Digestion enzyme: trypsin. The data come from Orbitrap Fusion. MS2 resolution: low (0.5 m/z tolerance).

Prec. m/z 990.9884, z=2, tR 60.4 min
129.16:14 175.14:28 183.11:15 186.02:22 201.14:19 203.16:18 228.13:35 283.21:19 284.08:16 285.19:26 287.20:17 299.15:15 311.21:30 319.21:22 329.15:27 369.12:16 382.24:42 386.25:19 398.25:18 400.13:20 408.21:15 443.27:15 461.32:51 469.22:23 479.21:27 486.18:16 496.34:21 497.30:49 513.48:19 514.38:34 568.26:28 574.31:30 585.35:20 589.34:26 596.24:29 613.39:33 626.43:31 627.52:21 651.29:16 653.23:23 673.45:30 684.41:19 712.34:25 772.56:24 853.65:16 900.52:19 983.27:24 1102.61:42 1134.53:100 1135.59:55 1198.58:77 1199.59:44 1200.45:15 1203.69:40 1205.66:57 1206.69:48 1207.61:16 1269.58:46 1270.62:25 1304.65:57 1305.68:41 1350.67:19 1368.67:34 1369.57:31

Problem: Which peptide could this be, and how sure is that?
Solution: AGVTANVVAPGYIDTEM(+15.99)TR
Confidence in the match: 0.99

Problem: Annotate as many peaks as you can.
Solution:
175.14	y1
653.23	y5
1198.58	y10
1269.58	y11
1368.67	y12
129.16	b2
228.13	b3
329.15	b4
400.13	b5
514.38	b6
613.39	b7
712.34	b8
1350.67	y12-H2O
311.21	b4-H2O
382.24	b5-H2O
496.34	b6-H2O
497.30	b6-NH3
596.24	b7-NH3
585.35	a7
684.41	a8
1199.59	y10 iso1
1270.62	y11 iso1
1369.57	y12 iso1